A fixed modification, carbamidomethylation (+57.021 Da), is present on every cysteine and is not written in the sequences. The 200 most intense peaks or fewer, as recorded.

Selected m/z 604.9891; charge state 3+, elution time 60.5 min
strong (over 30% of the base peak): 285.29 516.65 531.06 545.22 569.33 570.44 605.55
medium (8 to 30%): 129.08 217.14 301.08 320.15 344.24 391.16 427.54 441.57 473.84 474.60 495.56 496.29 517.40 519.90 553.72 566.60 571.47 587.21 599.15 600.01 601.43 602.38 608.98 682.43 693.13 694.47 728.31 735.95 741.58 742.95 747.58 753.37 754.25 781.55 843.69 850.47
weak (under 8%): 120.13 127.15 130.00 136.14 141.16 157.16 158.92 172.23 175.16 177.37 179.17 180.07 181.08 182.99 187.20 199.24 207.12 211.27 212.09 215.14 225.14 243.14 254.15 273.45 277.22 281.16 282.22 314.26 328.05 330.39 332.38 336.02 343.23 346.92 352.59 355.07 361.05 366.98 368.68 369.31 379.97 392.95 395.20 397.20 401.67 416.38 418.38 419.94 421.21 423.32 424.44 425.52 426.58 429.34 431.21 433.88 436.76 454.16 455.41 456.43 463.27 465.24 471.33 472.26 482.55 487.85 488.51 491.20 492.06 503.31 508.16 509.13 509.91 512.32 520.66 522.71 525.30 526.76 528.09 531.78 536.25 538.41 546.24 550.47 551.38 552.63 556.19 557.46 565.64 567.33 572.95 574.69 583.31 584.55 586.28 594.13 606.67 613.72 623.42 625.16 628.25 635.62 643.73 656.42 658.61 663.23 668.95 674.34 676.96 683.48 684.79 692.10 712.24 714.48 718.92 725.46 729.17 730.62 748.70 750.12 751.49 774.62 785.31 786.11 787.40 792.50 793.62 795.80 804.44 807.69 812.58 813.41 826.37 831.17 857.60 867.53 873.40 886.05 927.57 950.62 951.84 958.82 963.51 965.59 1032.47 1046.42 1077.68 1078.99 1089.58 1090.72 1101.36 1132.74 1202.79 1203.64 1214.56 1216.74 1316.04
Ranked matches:
1. [Carbamyl]-YLAHAHGGPLALPEAPR (85%)
Formula: C82H125N25O22 | Monoisotopic mass: 1811.9431 Da | Error: +1.3 ppm | Source protein: Glutathione S-transferase family protein (KEC54_16700, A0AAX3WDA6)
Peak labels: 136.14 -> Imm-Y, 175.16 -> y1+, 207.12 -> b1+, 285.29 -> y5++, 320.15 -> b2+, 343.23 -> y3+, 391.16 -> b3+, 531.06 -> b10++, 566.60 -> b11++, 569.33 -> y5+, 570.44 -> y5+ 13C, 682.43 -> y6+, 683.48 -> y6+ 13C, 735.95 -> b14++, 747.58 -> y15++, 753.37 -> y7+, 754.25 -> y7+ 13C, 850.47 -> b8+, 1077.68 -> y11+

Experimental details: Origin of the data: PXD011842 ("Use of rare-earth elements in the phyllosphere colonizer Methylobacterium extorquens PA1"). The sample material stems from Methylorubrum extorquens PA1. Sample conditions: strain: PA1; material: bacterial cells. Protease for the digest: trypsin. The fragmentation method was HCD, and the measurements were made on Orbitrap Fusion. Fragment m/z values are accurate only to about 0.5.